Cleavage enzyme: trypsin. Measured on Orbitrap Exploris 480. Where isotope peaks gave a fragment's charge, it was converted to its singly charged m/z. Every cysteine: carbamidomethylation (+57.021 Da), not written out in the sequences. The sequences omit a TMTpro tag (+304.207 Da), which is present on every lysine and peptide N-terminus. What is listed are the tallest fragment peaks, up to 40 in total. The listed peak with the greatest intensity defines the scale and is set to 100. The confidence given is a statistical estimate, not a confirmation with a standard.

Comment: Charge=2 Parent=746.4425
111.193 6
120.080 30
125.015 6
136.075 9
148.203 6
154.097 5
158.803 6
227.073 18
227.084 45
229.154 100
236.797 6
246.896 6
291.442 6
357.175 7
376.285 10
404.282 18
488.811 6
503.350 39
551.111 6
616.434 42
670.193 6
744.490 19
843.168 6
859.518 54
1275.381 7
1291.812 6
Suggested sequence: VVLQDFTGVPL - confident, 99%
Modifications: only the fixed ones
Calculated monoisotopic mass: 1490.8669 Da
Error: +2.4 ppm
Share of listed intensity explained: 67%
Bond coverage: 6 of 10
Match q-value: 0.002
Observed mass: 1490.870 Da
Specificity: one end was not made by the enzyme
Assigned peaks: 120.080 = Imm-F | 229.154 = y2 | 357.175 = internal-LQD | 376.285 = a1 | 404.282 = b1 | 503.350 = b2 | 616.434 = b3 | 744.490 = b4 | 859.518 = b5